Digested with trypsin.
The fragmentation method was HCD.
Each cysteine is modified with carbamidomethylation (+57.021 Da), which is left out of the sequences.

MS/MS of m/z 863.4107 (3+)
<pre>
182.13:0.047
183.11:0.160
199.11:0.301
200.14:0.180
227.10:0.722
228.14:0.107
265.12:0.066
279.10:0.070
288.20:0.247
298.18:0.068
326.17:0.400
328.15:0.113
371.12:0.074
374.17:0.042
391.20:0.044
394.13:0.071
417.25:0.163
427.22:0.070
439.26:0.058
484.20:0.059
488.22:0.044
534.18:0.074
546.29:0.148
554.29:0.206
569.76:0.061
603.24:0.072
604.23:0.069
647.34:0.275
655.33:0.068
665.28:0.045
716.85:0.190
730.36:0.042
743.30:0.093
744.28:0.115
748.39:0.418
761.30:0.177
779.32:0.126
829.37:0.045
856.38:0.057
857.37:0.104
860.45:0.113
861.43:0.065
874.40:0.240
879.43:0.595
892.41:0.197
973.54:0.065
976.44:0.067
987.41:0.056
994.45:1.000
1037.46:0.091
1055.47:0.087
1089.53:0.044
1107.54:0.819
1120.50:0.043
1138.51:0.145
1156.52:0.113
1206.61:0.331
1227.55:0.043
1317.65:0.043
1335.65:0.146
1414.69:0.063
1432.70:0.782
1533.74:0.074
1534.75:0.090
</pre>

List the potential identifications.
{"QVYDDGTLYTPEVLDMTTEELR": "99%"}

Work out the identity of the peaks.
  288.20 y2 +LR
  417.25 y3 +E
  546.29 y4 +E
  647.34 y5 +T
  748.39 y6 +T
  879.43 y7 +M
  994.45 y8 +D
  1107.54 y9 +L
  1206.61 y10 +V
  1335.65 y11 +E
  1432.70 y12 +P
  716.85 y12^2
  1533.74 y13 +T
  228.14 b2 +QV
  391.20 b3 +Y
  779.32 b7
  892.41 b8 +L
  1055.47 b9 +Y
  1156.52 b10 +T
  976.44 y8-H2O
  1089.53 y9-H2O
  1317.65 y11-H2O
  1414.69 y12-H2O
  374.17 b3-NH3
  488.22 b4-H2O
  603.24 b5-H2O
  604.23 b5-NH3
  874.40 b8-H2O
  1037.46 b9-H2O
  1138.51 b10-H2O
  200.14 a2
  199.11 int TP
  227.10 int PE
  265.12 int YT
  279.10 int YD
  326.17 int PEV
  328.15 int TPE
  394.13 int YDD
  427.22 int TPEV
  554.29 int PEVLD
  1534.75 y13+i

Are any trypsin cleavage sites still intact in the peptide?
The peptide contains none.